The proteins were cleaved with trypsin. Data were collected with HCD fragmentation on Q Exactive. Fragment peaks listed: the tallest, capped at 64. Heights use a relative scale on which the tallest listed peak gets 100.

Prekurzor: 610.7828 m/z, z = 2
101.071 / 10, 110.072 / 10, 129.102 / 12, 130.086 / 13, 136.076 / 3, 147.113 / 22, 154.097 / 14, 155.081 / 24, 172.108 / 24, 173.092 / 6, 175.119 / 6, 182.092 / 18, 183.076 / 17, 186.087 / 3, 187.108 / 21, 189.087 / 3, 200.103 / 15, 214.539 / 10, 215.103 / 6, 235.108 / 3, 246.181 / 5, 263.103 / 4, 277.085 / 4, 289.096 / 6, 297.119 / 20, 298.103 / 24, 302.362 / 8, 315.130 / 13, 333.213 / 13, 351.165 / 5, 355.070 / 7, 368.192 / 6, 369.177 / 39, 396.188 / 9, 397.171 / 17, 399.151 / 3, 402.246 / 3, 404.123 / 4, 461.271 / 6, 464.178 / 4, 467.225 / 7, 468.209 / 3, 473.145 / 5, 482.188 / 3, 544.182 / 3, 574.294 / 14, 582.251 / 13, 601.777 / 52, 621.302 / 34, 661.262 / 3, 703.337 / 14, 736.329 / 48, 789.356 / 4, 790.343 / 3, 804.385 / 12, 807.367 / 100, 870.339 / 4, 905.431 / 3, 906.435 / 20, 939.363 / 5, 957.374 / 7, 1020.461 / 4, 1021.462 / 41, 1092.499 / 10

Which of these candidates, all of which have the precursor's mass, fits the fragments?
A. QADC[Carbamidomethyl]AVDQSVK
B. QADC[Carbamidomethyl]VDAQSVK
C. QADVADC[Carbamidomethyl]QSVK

C, i.e. QADVADC[Carbamidomethyl]QSVK.

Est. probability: 0.99
Matched peaks:
147.11	y1 +K
246.18	y2 +V
333.21	y3 +S
461.27	y4 +Q
621.30	y5 +C[Carbamidomethyl]
736.33	y6 +D
807.37	y7 +A
906.44	y8 +V
1021.46	y9 +D
1092.50	y10 +A
200.10	b2 +QA
315.13	b3 +D
129.10	y1-18
130.09	y1-17
789.36	y7-18
790.34	y7-17
182.09	b2-18
183.08	b2-17
297.12	b3-18
298.10	b3-17
396.19	b4-18
397.17	b4-17
467.23	b5-18
468.21	b5-17
582.25	b6-18
870.34	b8-18
957.37	b9-18
101.07	a1
172.11	a2
601.78	parent-18^2+
187.11	internal SV
215.10	internal DV
289.10	internal C[Carbamidomethyl]Q
404.12	internal DC[Carbamidomethyl]Q